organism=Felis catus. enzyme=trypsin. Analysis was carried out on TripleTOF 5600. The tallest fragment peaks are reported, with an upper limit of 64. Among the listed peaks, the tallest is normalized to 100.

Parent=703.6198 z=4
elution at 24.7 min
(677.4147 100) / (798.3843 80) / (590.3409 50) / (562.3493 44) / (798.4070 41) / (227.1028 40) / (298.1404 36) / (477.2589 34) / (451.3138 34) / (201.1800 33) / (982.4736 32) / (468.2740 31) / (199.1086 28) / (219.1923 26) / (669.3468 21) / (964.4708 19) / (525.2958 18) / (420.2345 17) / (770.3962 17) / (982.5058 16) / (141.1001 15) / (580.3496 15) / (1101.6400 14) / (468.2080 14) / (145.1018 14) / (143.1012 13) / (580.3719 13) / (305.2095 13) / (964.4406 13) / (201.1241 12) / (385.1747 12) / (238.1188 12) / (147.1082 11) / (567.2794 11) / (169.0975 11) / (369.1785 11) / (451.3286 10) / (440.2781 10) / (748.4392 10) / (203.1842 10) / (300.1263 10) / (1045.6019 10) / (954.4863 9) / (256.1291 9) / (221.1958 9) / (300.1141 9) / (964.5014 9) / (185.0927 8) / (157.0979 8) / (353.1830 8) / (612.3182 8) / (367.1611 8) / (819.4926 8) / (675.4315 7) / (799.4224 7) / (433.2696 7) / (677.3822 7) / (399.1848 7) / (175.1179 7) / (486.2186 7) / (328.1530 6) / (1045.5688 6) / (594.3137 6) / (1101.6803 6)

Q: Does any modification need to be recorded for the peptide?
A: Yes. Mods: an iTRAQ 8-plex tag on the N-terminus and an iTRAQ 8-plex tag on K22.

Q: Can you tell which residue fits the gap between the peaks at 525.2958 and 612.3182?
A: Peak-to-peak difference 87.0224; matches serine (S), residue mass 87.0320.

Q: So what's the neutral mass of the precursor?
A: Take the m/z, subtract 1.00728, multiply what remains by 4, and you get 2810.450 Da.

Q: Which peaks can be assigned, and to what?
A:
m/z 451.3138: y1
m/z 580.3719: y2
m/z 677.4147: y3
m/z 748.4392: y4
m/z 819.4926: y5
m/z 1045.5688: y7
m/z 468.2740: b1
m/z 525.2958: b2
m/z 612.3182: b3
m/z 669.3468: b4
m/z 798.3843: b5
m/z 982.4736: b7
m/z 562.3493: y2-H2O
m/z 594.3137: b3-H2O
m/z 964.4708: b7-H2O
m/z 440.2781: a1
m/z 770.3962: a5
m/z 238.1188: int SPA-H2O
m/z 256.1291: int SPA
m/z 298.1404: int PEA
m/z 353.1830: int PSPA
m/z 399.1848: int TPEA
m/z 486.2186: int PASET
m/z 305.2095: cleaved tag

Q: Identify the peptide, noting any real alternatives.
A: [+304.2054]-YGSGEPSPASETVVTPEAAPEK[+304.2054]
Chance of being right: 99%
Alternative assignments: none close

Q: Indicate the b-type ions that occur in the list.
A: b1, b2, b3, b4, b5 and b7.